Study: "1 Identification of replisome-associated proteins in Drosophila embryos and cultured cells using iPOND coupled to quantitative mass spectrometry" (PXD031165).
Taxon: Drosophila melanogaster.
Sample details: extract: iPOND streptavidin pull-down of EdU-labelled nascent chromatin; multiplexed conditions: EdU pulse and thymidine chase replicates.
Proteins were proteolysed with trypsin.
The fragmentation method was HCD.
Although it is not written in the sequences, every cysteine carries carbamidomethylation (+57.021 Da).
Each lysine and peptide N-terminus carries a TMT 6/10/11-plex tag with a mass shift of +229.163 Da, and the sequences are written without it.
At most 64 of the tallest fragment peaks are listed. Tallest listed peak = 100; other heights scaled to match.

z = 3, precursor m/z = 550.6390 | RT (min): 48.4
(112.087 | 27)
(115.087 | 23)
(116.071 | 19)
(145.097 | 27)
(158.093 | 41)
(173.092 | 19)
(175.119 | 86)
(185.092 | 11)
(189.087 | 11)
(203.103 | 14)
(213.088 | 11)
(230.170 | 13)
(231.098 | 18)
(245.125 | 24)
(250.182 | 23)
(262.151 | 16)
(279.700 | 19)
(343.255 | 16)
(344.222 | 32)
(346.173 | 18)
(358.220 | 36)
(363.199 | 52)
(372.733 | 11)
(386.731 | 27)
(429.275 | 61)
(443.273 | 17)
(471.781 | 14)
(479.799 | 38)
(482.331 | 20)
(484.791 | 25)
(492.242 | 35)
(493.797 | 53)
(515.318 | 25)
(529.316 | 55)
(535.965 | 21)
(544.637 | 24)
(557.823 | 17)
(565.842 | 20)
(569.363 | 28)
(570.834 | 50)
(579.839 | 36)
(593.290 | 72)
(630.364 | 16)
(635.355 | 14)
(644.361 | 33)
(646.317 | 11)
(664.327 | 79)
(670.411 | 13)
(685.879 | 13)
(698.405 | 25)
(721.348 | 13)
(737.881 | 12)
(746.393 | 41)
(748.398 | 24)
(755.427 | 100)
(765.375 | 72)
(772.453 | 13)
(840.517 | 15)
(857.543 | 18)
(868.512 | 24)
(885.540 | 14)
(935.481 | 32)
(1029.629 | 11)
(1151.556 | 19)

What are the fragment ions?
112.087 → Imm-R-NH3
145.097 → int TA-CO
158.093 → y1-NH3
173.092 → int TA
175.119 → y1
189.087 → int TS
203.103 → int TE-CO
213.088 → int TE-H2O
230.170 → whole tag
231.098 → int TE
245.125 → y2-NH3
250.182 → b2(2+)
262.151 → y2
343.255 → b1
346.173 → y3-NH3
358.220 → b4(2+)
363.199 → y3
386.731 → b5(2+)
443.273 → b6(2+)
482.331 → b2-NH3
484.791 → b7-H2O(2+)
492.242 → y4
493.797 → b7(2+)
529.316 → b8(2+)
544.637 → parent-H2O(3+)
569.363 → b3-NH3
570.834 → b9-H2O(2+)
579.839 → b9(2+)
593.290 → y5
635.355 → b10-H2O(2+)
644.361 → b10(2+)
646.317 → y6-H2O
664.327 → y6
685.879 → b11-H2O(2+)
698.405 → b4-NH3
755.427 → b5-NH3
765.375 → y7
772.453 → b5
857.543 → a6
868.512 → b6-NH3
885.540 → b6
935.481 → y9
1151.556 → y11

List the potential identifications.
LRSEGLTATETSR - near certain

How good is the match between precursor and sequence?
Against the calculated m/z of 550.6388, the error is +0.3 ppm.

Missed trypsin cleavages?
It contains 1, located after R2.

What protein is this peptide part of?
Alpha-aminoadipic semialdehyde synthase, mitochondrial (BEST:CK02318, Q6NP53), residues 949 to 961 (shared; other genes: 1).